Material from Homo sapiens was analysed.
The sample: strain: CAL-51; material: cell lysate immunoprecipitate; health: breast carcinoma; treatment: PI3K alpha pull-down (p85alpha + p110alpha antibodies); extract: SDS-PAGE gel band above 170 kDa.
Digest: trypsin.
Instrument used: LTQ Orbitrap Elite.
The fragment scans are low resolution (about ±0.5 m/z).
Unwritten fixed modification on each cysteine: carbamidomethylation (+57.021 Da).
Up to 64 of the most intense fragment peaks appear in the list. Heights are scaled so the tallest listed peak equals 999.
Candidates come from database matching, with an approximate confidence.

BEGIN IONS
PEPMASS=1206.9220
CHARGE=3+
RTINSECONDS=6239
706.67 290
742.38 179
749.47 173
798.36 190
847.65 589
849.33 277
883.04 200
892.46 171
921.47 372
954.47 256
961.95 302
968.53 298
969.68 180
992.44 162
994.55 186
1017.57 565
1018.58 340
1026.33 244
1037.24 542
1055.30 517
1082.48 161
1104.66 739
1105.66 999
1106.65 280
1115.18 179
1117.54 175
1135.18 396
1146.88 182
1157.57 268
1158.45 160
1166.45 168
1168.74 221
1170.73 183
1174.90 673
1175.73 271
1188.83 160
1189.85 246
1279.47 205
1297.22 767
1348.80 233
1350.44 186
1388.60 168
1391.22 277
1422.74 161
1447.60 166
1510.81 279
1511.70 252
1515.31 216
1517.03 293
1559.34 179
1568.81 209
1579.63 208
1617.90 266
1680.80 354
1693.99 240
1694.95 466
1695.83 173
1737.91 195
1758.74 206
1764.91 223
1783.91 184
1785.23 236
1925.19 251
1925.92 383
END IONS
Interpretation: GISEDSHLESLQDVGQSAAPTFMISPETVTGTGKK isolated at M+1 (weak, 50%) / GISEDSHLESLQ[Deamidated]DVGQSAAPTFMISPETVTGTGKK (very weak, 20%) / GISEDSHLESLQDVGQ[Deamidated]SAAPTFMISPETVTGTGKK (very weak, 15%)
From protein: Microtubule-associated protein 4 (MAP4, P27816)
Protein positions: 600-634
Protein's organism: Homo sapiens
Neutral mass: 3617.744 Da (M+1 peak)
Peaks accounted for for the leading candidate:
b13^2+ 706.67
y16^2+ 847.65
y17^2+ or b17-H2O^2+ 883.04
y19^2+ 961.95
b9 968.53
b9 iso1 969.68
y10 1017.57
y10 iso1 1018.58
y20^2+ 1026.33
y11 1104.66
b11 1168.74
y13 1348.80
b14 1510.81
b14 iso1 1511.70
y29^2+ 1515.31
y32^2+ 1680.80
y16 1693.99
y17 1764.91